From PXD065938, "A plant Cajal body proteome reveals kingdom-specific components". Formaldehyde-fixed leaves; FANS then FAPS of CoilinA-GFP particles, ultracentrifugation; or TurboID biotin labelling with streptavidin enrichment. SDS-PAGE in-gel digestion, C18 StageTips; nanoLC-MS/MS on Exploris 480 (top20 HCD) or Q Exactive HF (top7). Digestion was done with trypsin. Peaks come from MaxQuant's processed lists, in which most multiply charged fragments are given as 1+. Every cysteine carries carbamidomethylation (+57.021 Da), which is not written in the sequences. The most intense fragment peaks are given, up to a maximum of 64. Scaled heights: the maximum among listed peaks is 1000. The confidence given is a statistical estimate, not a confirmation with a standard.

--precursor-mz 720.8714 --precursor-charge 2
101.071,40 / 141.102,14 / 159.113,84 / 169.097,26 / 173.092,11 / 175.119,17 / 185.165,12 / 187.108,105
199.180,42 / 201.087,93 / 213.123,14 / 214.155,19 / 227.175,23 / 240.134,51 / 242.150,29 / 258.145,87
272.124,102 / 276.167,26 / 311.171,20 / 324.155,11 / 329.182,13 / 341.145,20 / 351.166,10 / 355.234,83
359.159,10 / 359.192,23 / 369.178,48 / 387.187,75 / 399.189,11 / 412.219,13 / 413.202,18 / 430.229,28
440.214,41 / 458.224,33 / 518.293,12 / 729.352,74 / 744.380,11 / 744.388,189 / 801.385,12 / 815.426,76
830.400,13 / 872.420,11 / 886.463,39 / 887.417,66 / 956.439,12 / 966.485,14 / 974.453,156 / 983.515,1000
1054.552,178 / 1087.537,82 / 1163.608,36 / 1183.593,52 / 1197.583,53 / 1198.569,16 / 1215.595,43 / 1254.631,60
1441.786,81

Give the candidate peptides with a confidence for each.
1. SVAEAPAAPELETR (confidence 0.99)

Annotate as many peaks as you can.
mz,ion
159.113,a2
169.097,b2-H2O
173.092,int. AE-CO
175.119,y1
187.108,b2
201.087,int. AE
240.134,b3-H2O
258.145,b3
272.124,int. AEA
276.167,y2
311.171,int. APAA
359.192,a4
369.178,b4-H2O
387.187,b4
430.229,a5
440.214,b5-H2O
458.224,b5
518.293,y4
744.388,y6
815.426,y7
886.463,y8
966.485,y9-NH3
983.515,y9
1054.552,y10
1183.593,y11
1254.631,y12

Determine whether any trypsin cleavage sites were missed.
Count: 0.

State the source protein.
Small ribosomal subunit protein uS9c (LOC104243887, A0A1U7XZR3, Nicotiana sylvestris), residues 49 to 62.